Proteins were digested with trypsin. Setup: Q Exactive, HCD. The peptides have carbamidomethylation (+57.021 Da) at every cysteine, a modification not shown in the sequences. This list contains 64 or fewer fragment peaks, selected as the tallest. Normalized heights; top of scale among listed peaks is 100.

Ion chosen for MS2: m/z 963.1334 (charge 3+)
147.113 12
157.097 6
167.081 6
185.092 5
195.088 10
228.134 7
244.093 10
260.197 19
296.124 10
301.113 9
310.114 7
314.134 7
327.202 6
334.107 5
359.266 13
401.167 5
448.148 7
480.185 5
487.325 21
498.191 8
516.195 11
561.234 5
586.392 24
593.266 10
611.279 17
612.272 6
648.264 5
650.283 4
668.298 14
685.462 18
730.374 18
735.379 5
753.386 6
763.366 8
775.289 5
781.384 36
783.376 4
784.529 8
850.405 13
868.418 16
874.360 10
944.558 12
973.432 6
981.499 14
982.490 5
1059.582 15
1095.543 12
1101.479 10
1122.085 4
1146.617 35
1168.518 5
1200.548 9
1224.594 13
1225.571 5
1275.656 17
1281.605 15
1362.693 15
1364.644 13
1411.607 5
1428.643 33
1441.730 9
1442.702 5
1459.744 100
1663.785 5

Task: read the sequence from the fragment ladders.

The precursor has m/z 963.1334 and charge 3+, which gives a neutral mass of 2886.378 Da.

y series (read from the C-terminus; start 19.018, water plus a proton):
y1 147.113: +128.095 = K
y2 260.197: +113.084 = L/I
y3 359.266: +99.069 = V
y4 487.325: +128.059 = Q
y5 586.392: +99.067 = V
y6 685.462: +99.070 = V
y7 784.529: +99.067 = V
y8 944.558: +160.029 = C(+57.02)
y9 1059.582: +115.024 = D
y10 1146.617: +87.035 = S
y11 1275.656: +129.039 = E
y12 1362.693: +87.037 = S
y13 1459.744: +97.051 = P
Delta (MH+ - last y): 1427.64 = residues left unassigned

b series from the N-terminal end, starting value H+ (1.007):
b2 195.088: +194.081 = a gap (could be G + H, in either order)
b3 310.114: +115.026 = D
b5 498.191: +188.077 = a gap (could be G + M, or S + T, in either order)
b6 611.279: +113.088 = L/I
b7 668.298: +57.019 = G
b8 781.384: +113.086 = L/I
b9 868.418: +87.034 = S
b10 981.499: +113.081 = L/I
b11 1095.543: +114.044 = N
b12 1224.594: +129.051 = E
b13 1281.605: +57.011 = G
b14 1428.643: +147.038 = M(+15.99)

From these steps alone: [194.081 Da]D[188.077 Da]LGLSLNEGM(+15.99)PSESDCVVVQVLK. Each L may be isoleucine.

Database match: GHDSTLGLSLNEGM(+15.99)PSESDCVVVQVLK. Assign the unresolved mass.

194.081 Da is GH, whose residues add up to 194.080.
188.077 Da is ST, whose residues add up to 188.080.
The peptide's calculated mass is 2886.374 Da.

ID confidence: 99%
Fragment annotation:
  147.113 y1
  260.197 y2
  359.266 y3
  487.325 y4
  586.392 y5
  685.462 y6
  784.529 y7
  944.558 y8
  1059.582 y9
  1146.617 y10
  1275.656 y11
  1362.693 y12
  1459.744 y13
  730.374 y13 2+
  195.088 b2
  310.114 b3
  498.191 b5
  611.279 b6
  668.298 b7
  781.384 b8
  868.418 b9
  981.499 b10
  1095.543 b11
  1224.594 b12
  1281.605 b13
  1428.643 b14
  1441.730 y13-H2O
  480.185 b5-H2O
  593.266 b6-H2O
  650.283 b7-H2O
  850.405 b9-H2O
  1364.644 b14-CH4SO
  1411.607 b14-NH3
  753.386 a8
  157.097 internal-PS-CO
  167.081 internal-PS-H2O
  185.092 internal-PS
  228.134 internal-LN
  244.093 internal-NE
  296.124 internal-PSE-H2O
  301.113 internal-NEG
  314.134 internal-PSE
  327.202 internal-VVQ
  334.107 internal-EGM(+15.99)
  401.167 internal-PSES
  448.148 internal-NEGM(+15.99)
  516.195 internal-PSESD